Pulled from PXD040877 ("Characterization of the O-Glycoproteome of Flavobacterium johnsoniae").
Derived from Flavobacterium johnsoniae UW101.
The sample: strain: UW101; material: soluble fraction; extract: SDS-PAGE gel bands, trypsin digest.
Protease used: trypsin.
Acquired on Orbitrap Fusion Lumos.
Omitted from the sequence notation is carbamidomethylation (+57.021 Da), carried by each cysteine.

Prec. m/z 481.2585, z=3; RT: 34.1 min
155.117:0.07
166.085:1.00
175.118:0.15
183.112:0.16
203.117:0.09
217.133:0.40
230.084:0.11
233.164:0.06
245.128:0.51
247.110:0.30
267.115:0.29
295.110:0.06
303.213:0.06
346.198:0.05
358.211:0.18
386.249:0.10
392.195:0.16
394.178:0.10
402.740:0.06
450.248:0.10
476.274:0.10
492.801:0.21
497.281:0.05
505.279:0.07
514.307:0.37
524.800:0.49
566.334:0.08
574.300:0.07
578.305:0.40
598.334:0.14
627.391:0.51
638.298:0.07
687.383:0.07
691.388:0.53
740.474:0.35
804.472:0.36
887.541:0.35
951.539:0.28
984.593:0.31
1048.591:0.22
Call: VM(ox)FPFIIQM(ox)KR 99%
Modifications: oxidation on M2 and oxidation on M9
Formula: C67H108N16O15S2
Theoretical neutral mass: 1440.7621 Da
Error: -5.9 ppm
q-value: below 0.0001
From protein: Hemerythrin HHE cation binding domain protein (Fjoh_4057, A5FCK3)
Measured neutral mass: 1440.754 Da
Residues the ladder does not order: V1-M2
Peak assignments: y(1) 175.12, b(2)-CH4SO 183.11, b(2) 247.11, y(2) 303.21, y(5)(2+) 346.20, int(PFI) 358.21, y(3)-CH4SO 386.25, int(FPF) 392.20, b(3) 394.18, y(6)(2+) 402.74, y(3) 450.25, y(7)(2+) 476.27, y(8)-CH4SO(2+) 492.80, int(FPFI) 505.28, y(4)-CH4SO 514.31, y(8)(2+) 524.80, y(9)-CH4SO(2+) 566.33, b(5)-CH4SO 574.30, y(4) 578.31, y(9)(2+) 598.33, y(5)-CH4SO 627.39, b(5) 638.30, b(6)-CH4SO 687.38, y(5) 691.39, y(6)-CH4SO 740.47, y(6) 804.47, y(7)-CH4SO 887.54, y(7) 951.54, y(8)-CH4SO 984.59, y(8) 1048.59